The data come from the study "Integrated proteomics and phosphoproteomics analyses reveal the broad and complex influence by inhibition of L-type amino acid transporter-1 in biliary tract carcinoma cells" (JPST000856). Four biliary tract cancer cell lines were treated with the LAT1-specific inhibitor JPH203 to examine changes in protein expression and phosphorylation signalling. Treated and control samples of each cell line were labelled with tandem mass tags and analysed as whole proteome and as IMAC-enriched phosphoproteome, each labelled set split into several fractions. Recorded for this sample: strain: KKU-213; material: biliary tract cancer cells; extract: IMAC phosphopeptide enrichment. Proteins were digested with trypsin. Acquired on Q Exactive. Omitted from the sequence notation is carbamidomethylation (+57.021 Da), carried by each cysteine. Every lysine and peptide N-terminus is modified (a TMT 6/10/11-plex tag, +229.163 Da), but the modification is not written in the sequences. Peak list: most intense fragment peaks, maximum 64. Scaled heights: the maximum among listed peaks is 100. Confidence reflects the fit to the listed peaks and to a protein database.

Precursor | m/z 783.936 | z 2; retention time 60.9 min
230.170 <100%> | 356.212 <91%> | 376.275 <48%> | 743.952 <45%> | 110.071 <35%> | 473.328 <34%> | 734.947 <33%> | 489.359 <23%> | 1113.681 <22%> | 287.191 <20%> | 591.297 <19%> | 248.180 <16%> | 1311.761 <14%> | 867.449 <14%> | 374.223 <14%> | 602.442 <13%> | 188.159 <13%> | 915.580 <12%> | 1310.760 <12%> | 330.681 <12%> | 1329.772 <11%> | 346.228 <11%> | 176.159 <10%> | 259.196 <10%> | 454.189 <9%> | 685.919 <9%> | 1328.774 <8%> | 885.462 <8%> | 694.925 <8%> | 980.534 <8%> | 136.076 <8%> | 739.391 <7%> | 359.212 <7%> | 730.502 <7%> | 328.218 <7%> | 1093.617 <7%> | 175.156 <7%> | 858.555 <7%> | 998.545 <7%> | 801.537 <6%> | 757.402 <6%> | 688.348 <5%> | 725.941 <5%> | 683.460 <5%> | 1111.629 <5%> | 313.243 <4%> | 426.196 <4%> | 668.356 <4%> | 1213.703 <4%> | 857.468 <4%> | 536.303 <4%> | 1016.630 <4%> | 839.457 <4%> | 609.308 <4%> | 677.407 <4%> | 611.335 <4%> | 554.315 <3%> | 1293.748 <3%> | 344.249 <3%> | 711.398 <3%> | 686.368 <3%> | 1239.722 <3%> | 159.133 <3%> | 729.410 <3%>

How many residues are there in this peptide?
Its length is 11 residues.

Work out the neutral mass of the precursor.
The expression (m/z − 1.00728) × 2 evaluates to 1565.857 Da.

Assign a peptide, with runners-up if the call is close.
GS(+79.97)PTGGAQLLK
Chance of being right: 0.99

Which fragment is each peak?
230.170 = whole tag, 259.196 = a1, 287.191 = b1, 356.212 = b2-H3PO4, 376.275 = y1, 426.196 = a2, 454.189 = b2, 489.359 = y2, 554.315 = b4-H3PO4, 602.442 = y3, 611.335 = b5-H3PO4, 668.356 = b6-H3PO4, 730.502 = y4, 734.947 = p-H3PO4^2+, 739.391 = b7-H3PO4, 801.537 = y5, 858.555 = y6, 867.449 = b8-H3PO4, 915.580 = y7, 980.534 = b9-H3PO4, 1016.630 = y8, 1093.617 = b10-H3PO4, 1113.681 = y9

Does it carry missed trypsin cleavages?
None.